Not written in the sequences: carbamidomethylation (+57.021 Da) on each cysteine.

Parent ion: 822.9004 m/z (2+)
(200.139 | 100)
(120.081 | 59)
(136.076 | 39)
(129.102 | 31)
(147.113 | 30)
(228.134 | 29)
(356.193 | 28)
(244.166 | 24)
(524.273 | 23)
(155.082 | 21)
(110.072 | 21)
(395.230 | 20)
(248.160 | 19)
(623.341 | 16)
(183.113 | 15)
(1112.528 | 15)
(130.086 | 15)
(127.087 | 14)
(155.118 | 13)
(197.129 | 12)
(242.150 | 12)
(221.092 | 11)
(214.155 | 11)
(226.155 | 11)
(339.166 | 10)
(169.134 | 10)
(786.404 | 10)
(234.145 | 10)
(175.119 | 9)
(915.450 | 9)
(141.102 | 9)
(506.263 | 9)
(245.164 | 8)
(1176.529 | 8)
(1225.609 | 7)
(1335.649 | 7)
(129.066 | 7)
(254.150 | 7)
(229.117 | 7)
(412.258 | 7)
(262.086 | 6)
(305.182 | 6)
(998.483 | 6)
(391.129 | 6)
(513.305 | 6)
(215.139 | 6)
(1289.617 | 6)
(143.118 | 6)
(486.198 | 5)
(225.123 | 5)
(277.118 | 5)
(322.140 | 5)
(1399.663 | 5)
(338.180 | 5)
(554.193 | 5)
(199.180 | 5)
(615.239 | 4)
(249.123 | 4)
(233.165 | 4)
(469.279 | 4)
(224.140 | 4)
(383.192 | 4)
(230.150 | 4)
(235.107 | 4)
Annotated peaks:
120.081 imm. F
129.102 y1-18
130.086 y1-17
136.076 imm. Y
147.113 y1
200.139 a2
214.155 int(IQ-28)
228.134 b2
229.117 int(VE)
230.150 y2-18
242.150 int(IQ)
248.160 y2
249.123 int(FT)
262.086 int(NM(ox))
277.118 int(EF)
338.180 b3-18
339.166 b3-17
356.193 b3
391.129 int(NM(ox)E)
395.230 y3
469.279 b4
506.263 y4-18
524.273 y4
554.193 int(NM(ox)EY)
623.341 y5
786.404 y6
915.450 y7
998.483 y8-64
1112.528 y9-64
1176.529 y9
1225.609 y10-64
1289.617 y10
1399.663 y11-18
Likeliest peptide: NIQLNM(ox)EYVEFTK
P(correct): 0.99
Formula: C73H113N17O24S | Theoretical neutral mass: 1643.7865 Da | Precursor mass error: -0.2 ppm | Intensity explained: 67% | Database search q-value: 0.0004 | Measured neutral mass: 1643.786 Da | Order not fixed by the main ion series: N1-I2, N5-M6

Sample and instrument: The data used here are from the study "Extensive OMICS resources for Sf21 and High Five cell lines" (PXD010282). Organisms in this study: Spodoptera frugiperda and Trichoplusia ni. Experimental condition: strain: Sf21; material: cells; extract: tryptic peptides, high pH reversed-phase prefractionated; method: MaxQuant Andromeda peak list, HCD FTMS. Proteins were cut into peptides with trypsin. Charge deconvolution was applied to those fragments whose charge was readable.